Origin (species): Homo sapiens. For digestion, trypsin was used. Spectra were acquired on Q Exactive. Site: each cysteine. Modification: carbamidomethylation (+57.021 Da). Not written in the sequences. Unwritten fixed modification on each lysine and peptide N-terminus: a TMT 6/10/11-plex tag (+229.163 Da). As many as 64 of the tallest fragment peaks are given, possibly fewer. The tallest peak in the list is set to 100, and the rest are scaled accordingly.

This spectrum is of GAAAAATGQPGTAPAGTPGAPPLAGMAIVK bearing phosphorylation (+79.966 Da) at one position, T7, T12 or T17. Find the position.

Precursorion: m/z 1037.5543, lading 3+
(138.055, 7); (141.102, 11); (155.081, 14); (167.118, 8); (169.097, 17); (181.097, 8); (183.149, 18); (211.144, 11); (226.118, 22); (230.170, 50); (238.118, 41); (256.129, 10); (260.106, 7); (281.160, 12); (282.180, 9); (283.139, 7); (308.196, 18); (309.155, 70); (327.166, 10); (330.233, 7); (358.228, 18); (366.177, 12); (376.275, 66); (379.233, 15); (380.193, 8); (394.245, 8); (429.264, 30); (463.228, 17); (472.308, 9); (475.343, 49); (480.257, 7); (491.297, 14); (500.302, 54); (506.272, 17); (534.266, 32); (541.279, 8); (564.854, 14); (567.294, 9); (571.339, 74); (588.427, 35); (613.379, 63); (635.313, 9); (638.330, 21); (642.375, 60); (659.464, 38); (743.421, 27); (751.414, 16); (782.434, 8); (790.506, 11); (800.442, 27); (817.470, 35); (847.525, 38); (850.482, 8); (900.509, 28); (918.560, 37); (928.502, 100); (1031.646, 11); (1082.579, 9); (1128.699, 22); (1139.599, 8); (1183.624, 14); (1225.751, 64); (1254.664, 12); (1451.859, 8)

The modification is placed on T17, which gives GAAAAATGQPGTAPAGT[Phospho]PGAPPLAGMAIVK. Compatible with b12 at 1183.624 and b13 at 1254.664: T17. Not compatible: T12. Localization to T17 is in line with b7 at 743.421, b8 at 800.442 and b9 at 928.502; localization to T7 is not.

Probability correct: 99%
Peaks accounted for: 141.102 (internal-AP-CO) | 155.081 (internal-PG) | 169.097 (internal-AP) | 183.149 (internal-PL-CO) | 211.144 (internal-PL) | 226.118 (internal-QP) | 230.170 (whole tag) | 238.118 (internal-PGT-H2O) | 256.129 (internal-PGT) | 260.106 (internal-AGM) | 282.180 (internal-PLA) | 283.139 (internal-GQP) | 308.196 (internal-PPL) | 327.166 (internal-PGTA) | 330.233 (y4(2+)) | 358.228 (b2) | 376.275 (y1) | 379.233 (internal-APPL) | 429.264 (b3) | 472.308 (a4) | 475.343 (y2) | 500.302 (b4) | 541.279 (internal-PLAGMA) | 564.854 (y9(2+)) | 567.294 (internal-PPLAGM) | 571.339 (b5) | 588.427 (y3) | 613.379 (y10(2+)) | 642.375 (b6) | 659.464 (y4) | 743.421 (b7) | 782.434 (b8-H2O) | 790.506 (y5) | 800.442 (b8) | 847.525 (y6) | 900.509 (a9) | 918.560 (y7) | 928.502 (b9) | 1031.646 (y8) | 1082.579 (b11) | 1128.699 (y9) | 1183.624 (b12) | 1225.751 (y10) | 1254.664 (b13)